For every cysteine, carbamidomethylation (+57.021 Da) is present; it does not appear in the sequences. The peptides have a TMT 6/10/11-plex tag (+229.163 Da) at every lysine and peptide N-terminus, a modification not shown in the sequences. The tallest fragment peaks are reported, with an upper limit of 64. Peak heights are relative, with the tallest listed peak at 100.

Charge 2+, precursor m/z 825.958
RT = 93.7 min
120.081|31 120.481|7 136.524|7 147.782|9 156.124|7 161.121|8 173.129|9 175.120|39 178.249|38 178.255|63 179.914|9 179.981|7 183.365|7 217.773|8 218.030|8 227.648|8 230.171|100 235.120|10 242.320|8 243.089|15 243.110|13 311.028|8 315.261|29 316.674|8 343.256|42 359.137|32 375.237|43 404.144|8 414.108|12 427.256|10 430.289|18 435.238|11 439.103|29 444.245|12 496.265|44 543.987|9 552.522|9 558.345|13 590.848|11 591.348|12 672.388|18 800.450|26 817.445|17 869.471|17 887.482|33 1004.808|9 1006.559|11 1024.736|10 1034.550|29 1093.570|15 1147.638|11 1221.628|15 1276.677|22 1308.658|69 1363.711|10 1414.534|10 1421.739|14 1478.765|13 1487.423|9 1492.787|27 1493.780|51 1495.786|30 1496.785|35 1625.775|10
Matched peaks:
| m/z | ion |
|---|---|
| 175.12 | y1 |
| 375.24 | y3 |
| 1093.57 | y9 |
| 1221.63 | y10 |
| 1308.66 | y11 |
| 343.26 | b1 |
| 430.29 | b2 |
| 558.35 | b3 |
| 672.39 | b4 |
| 800.45 | b5 |
| 887.48 | b6 |
| 1034.55 | b7 |
| 1147.64 | b8 |
| 1276.68 | b9 |
| 1363.71 | b10 |
| 869.47 | b6-H2O |
| 315.26 | a1 |
| 1006.56 | a7 |
| 817.45 | prec-NH3++ |
| 120.08 | imm(F) |
| 230.17 | cleaved tag |
Proposed peptides:
#1 LSQNQSFLESLR (firm, 99%)
Intensity explained: 47% | Backbone bonds with an ion: 11 of 11 | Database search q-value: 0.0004 | Protein's organism: Desulfitobacterium hafniense | Order not shown by the fragments: none

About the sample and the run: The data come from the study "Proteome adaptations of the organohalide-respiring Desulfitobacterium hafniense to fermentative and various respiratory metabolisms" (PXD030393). The sample was obtained from Desulfitobacterium hafniense DCB-2. Conditions of this sample: strain: DCB-2; material: cells; extract: OFF-Gel peptide fraction; fraction: 04. Digestion was done with trypsin. Acquired on Orbitrap Fusion Lumos with HCD.